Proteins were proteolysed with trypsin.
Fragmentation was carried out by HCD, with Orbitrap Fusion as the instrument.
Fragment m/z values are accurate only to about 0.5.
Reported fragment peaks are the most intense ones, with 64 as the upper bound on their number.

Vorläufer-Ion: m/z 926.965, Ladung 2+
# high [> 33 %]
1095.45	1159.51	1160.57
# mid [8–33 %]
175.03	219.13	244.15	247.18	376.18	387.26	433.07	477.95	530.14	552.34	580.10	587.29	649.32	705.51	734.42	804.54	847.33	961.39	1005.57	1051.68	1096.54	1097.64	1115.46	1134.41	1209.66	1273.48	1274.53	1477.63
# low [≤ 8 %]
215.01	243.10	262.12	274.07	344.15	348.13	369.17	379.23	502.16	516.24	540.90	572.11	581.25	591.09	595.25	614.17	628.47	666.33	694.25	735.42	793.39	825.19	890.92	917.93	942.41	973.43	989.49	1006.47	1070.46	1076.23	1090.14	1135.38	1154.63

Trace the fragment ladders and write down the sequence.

The precursor's neutral mass is 1851.915 Da, given m/z 926.965 and charge 2+.

Reading the y ions from the C-terminus, with water plus a proton (19.018) as the start:
y1 175.03: +156.01 = R
y2 274.07: +99.04 = V
y3 387.26: +113.19 = L/I
y4 516.24: +128.98 = E
y5 587.29: +71.05 = A
y6 734.42: +147.13 = a gap consistent with F, or M(+15.99)
y7 847.33: +112.91 = L/I
y8 961.39: +114.06 = N
y10 1159.51: +198.12 = maybe P + T, or V + V; order not shown
y11 1273.48: +113.97 = N
y13 1477.63: +204.15 = maybe F + G, or G + M(+15.99); order not shown
Gap between the last y ion and the whole peptide (MH+): 375.29 = a stretch of undetermined residues

b series | from N-terminus | start H+ (1.007):
b2 247.18: +246.17 = maybe D + M, or F + V, or M(+15.99) + V; order not shown
b3 376.18: +129.00 = E
b4 433.07: +56.89 = G
b5 580.10: +147.03 = F
b6 694.25: +114.15 = N

Partial sequence: {246.17}EGFN{198.12}NL{147.13}AELVR. Each L may be isoleucine.

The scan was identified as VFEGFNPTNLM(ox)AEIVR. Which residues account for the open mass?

246.17 = VF (calculated 246.137)
198.12 = PT (calculated 198.100)
147.13 = M(ox) (calculated 147.035)
Total: 1851.919 Da calculated, 1851.915 Da from the precursor.

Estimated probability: 99%
Fragment annotation:
- y1, 175.03
- a2, 219.13
- b2, 247.18
- y2, 274.07
- a3, 348.13
- y3-H2O, 369.17
- b3, 376.18
- y3, 387.26
- b4, 433.07
- y4, 516.24
- b5, 580.10
- y5, 587.29
- a6, 666.33
- b6, 694.25
- y6, 734.42
- y7, 847.33
- precursor-H2O²⁺, 917.93
- y8, 961.39
- y10, 1159.51
- y10 M+1, 1160.57
- y11, 1273.48
- y11 M+1, 1274.53
- y13, 1477.63